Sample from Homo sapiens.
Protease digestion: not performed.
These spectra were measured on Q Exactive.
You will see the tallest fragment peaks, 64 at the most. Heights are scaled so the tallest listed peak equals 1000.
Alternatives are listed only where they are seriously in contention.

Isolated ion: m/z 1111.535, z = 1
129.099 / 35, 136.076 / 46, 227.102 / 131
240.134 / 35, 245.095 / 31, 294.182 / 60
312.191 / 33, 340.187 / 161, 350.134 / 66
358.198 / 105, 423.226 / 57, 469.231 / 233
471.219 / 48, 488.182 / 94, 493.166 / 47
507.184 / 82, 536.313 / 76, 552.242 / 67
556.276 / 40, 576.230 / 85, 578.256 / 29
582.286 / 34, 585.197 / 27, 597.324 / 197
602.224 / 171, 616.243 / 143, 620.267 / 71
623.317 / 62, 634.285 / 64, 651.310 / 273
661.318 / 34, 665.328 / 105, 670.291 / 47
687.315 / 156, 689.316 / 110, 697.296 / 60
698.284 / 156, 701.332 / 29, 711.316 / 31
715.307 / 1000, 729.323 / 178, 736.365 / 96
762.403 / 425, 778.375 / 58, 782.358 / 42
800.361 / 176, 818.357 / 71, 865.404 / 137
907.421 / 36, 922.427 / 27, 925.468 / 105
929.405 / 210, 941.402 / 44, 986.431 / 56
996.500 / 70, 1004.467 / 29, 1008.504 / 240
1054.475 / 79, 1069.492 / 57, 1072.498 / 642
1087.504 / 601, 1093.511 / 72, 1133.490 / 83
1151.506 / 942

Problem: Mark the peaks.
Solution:
762.403,y6+
689.316,b6+
925.468,y7+
576.230,b5+
536.313,y4+
1093.511,p-H2O+
818.357,b7+
996.500,y8+
350.134,b3+
294.182,y2+
423.226,y3+
136.076,immonium Y
661.318,a6+

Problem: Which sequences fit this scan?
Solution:
#1 DAYPEIEKF: 0.99